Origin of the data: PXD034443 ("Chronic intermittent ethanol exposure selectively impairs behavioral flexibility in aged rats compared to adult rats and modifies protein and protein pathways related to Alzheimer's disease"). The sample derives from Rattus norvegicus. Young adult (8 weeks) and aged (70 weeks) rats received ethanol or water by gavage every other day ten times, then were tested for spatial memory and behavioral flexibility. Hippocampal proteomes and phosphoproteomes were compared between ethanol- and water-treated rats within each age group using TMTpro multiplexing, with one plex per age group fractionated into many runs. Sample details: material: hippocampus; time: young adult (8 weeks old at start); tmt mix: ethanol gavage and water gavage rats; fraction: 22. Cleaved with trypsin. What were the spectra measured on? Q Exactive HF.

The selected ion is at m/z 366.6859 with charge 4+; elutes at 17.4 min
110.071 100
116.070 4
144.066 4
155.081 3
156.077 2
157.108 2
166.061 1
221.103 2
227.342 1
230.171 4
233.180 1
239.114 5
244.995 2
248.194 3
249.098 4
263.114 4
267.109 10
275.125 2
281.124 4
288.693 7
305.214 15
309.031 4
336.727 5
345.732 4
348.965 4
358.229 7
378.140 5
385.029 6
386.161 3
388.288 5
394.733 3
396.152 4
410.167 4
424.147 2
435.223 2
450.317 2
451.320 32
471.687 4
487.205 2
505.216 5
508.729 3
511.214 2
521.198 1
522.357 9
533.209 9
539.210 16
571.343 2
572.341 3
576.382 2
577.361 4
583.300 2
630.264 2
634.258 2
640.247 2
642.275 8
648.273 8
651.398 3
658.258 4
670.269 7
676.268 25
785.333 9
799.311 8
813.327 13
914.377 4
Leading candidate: [Acetyl]-THEEHHEAK[TMTpro] 99%
Chemical formula: C56[13C]7H95N17[15N]2O21; Bond coverage: 8 of 8; From protein: ATP-dependent 6-phosphofructokinase, muscle type (Pfkm, P47858); Organism: Rattus norvegicus; Residues whose order the peaks leave open: none
Fragment assignments:
451.32,y1
522.36,y2
651.40,y3
394.73,y4^2
144.07,b1
281.12,b2
410.17,b3
539.21,b4
676.27,b5
813.33,b6
471.69,b7^2
583.30,y7-H2O^2
263.11,b2-H2O
521.20,b4-H2O
658.26,b5-H2O
116.07,a1
511.21,a4
648.27,a5
785.33,a6
239.11,int. HE-CO
249.10,int. HE-H2O
267.11,int. HE
275.13,int. HH
378.14,int. HEE-H2O
396.15,int. HEE
533.21,int. HEEH
110.07,immonium H
305.21,whole tag